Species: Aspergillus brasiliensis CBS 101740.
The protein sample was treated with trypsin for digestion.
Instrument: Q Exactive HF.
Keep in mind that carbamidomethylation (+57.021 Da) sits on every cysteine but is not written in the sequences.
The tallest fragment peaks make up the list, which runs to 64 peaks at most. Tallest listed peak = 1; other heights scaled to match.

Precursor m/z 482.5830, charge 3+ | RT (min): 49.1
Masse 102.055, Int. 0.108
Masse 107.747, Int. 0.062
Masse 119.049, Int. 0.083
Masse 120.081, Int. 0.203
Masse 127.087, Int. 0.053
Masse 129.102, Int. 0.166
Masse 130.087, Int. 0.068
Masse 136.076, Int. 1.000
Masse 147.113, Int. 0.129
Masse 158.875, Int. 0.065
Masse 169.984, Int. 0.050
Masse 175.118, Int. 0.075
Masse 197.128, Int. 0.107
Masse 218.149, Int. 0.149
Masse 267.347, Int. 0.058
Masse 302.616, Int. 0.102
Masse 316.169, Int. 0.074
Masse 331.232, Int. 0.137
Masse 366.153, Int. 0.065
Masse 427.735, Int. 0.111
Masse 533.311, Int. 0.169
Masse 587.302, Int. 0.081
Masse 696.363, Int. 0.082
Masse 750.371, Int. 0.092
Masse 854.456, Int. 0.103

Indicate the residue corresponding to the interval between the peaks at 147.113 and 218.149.
For a gap of 71.036, the match is alanine (A), with residue mass 71.037.

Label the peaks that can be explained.
y1 +K at 147.113; y2 +A at 218.149; y3 +L at 331.232; y5 +AM at 533.311; b5 at 587.302; b6 +Y at 750.371; y1-H2O at 129.102; y1-NH3 at 130.087; internal AML at 316.169; immonium E at 102.055; immonium Y at 136.076

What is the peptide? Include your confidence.
KSELEYYAMLAK
Confidence: secure
Other contenders: none in contention

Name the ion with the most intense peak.
The identity of the m/z 136.076 peak is immonium Y: the immonium ion of tyrosine.

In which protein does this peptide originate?
Ribosomal protein eL8/eL30/eS12/Gadd45 domain-containing protein (ASPBRDRAFT_186548, A0A1L9U6N6), residues 55 to 66.